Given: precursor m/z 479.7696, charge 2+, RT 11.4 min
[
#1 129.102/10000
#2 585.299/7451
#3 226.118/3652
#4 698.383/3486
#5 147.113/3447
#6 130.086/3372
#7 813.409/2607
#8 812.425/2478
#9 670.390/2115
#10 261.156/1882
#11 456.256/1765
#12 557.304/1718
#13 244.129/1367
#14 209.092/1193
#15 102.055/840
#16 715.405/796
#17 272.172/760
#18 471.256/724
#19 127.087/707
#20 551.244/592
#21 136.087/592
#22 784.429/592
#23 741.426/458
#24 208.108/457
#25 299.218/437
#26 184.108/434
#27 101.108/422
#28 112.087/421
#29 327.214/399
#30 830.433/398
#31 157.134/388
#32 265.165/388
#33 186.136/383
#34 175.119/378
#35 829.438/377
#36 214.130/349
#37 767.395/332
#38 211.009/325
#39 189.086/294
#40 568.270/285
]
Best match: [+57.0215]-RIEELNK (fairly high)
Elemental formula: C40H71N13O14
Error: +0.3 ppm
Cleavages seen: 6 of 6
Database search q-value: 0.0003
Neutral mass: 957.525 Da
Explained peaks:
147.113 y1
261.156 y2
214.130 b1
327.214 b2
456.256 b3
585.299 b4
698.383 b5
812.425 b6
129.102 y1-H2O
130.086 y1-NH3
244.129 y2-NH3
568.270 b4-NH3
186.136 a1
299.218 a2
557.304 a4
670.390 a5
784.429 a6
471.256 parent-NH3++
101.108 immonium K
102.055 immonium E
112.087 immonium R-NH3

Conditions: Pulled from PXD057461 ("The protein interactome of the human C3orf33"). Sample source (organism): Homo sapiens. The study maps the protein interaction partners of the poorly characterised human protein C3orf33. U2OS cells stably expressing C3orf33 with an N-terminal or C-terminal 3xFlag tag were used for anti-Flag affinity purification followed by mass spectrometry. Conditions of this sample: strain: U2OS; material: cells; genotype: stable expression of 3xFlag-tagged C3orf33; treatment: anti-Flag affinity purification; medium: DMEM high glucose with 10% FBS; extract: anti-Flag bead eluate (3xFlag peptide competition). Protease: trypsin. The measurements were made on Q Exactive.